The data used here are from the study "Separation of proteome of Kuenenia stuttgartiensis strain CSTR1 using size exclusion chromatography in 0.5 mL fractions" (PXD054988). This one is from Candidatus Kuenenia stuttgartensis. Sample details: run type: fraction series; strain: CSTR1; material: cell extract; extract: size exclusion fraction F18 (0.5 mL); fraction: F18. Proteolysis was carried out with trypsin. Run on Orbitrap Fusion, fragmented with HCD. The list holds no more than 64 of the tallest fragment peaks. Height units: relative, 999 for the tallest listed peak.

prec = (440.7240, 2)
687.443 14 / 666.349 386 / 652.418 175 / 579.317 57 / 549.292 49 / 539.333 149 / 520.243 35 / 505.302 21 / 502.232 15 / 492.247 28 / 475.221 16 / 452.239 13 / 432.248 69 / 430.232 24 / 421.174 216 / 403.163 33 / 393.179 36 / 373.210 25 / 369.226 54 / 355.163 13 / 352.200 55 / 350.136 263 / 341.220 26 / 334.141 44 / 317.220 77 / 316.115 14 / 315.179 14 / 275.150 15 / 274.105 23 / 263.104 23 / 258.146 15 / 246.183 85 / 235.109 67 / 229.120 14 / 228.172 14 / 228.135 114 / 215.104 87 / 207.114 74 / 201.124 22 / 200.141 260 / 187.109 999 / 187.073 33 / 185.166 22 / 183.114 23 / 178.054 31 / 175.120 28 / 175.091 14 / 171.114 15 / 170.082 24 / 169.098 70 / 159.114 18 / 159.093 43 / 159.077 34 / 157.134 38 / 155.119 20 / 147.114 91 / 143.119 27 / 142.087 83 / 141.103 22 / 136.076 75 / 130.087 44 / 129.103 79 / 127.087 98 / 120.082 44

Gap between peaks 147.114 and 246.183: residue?
It works out to 99.069, which fits valine (V) (residue mass 99.068).

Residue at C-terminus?
Lysine (K)

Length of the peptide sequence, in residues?
8 residues long.

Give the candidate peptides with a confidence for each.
{"DVSFDAVK": "near certain, 99%"}

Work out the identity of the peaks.
120.082  F immonium
129.103  y1-H2O
130.087  y1-NH3
143.119  internal AV-CO
147.114  y1
159.077  internal DA-CO
171.114  internal AV
187.073  internal DA
187.109  a2
207.114  internal SF-CO
215.104  b2
228.172  y2-H2O
235.109  internal SF
246.183  y2
263.104  internal FD
317.220  y3
334.141  internal FDA
350.136  internal SFD
421.174  internal SFDA
432.248  y4
579.317  y5
666.349  y6

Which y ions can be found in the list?
y1, y2, y3, y4, y5 and y6.